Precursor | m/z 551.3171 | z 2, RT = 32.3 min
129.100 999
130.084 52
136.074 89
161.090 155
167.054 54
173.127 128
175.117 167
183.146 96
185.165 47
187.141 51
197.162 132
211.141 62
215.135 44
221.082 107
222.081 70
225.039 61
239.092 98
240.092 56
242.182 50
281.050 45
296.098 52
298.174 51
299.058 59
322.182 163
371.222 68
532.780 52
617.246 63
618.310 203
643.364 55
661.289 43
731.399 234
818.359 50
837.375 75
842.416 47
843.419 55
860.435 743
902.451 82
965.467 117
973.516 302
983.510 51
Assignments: 175.117 y1 +R | 618.310 y6 | 731.399 y7 +L | 860.435 y8 +E | 973.516 y9 +L | 242.182 b2 +KL | 371.222 b3 +E | 842.416 y8-H2O
Candidate sequences:
* KLELSDIAGR (0.99)
Modified residues: none
Elemental formula: C47H84N14O16
Monoisotopic mass: 1100.6190 Da
Mass error: +0.6 ppm
Matched intensity: 35%
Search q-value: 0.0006
Order taken from the database: S5-G9

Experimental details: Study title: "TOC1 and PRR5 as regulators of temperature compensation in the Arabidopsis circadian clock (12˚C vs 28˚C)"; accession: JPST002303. Sample: Arabidopsis thaliana. The digestion used trypsin. For these measurements the instrument was Orbitrap Exploris 480 and fragmentation was done by HCD.